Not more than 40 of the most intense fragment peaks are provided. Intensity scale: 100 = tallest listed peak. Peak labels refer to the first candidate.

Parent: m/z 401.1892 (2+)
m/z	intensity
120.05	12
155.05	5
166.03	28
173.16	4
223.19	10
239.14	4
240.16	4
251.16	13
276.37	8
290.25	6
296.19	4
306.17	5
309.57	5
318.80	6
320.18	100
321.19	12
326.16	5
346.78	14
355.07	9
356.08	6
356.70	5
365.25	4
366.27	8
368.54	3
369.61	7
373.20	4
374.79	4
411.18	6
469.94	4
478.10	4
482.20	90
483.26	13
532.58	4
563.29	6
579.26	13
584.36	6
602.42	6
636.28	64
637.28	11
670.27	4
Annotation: imm(F) at 120.05, y(1) at 166.03, a(2) or y(2) at 223.19, b(2) at 251.16, y(3) at 320.18, y(4)-18 at 373.20, b(3) at 411.18, b(4) at 482.20, b(4) isotope at 483.26, b(5) at 579.26, b(6) at 636.28, b(6) isotope at 637.28, y(6)-18 at 670.27
What it could be:
1. LHC[Carbamidomethyl]APGF | very high
Monoisotopic mass: 800.3639 Da
Error: -0.1 ppm
Explained intensity: 70%
Backbone bonds with an ion: 5 of 6
Protein match: Cartilage oligomeric matrix protein (COMP, P49747)
Residues: 89-95
Species: Homo sapiens
Observed mass: 800.364 Da
Stretches of unproven order: L1-H2

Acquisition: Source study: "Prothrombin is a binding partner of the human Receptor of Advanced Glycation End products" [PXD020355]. The biological source of the sample is Homo sapiens. Sample details: material: plasma; extract: pull-down eluate, SDS-PAGE gel band, trypsin and chymotrypsin in-gel digest; fraction: gel spot 35. The peptides result from digestion with chymotrypsin. The instrument was LTQ Orbitrap, and the fragmentation method was CID. The fragment scans are low resolution (about ±0.5 m/z).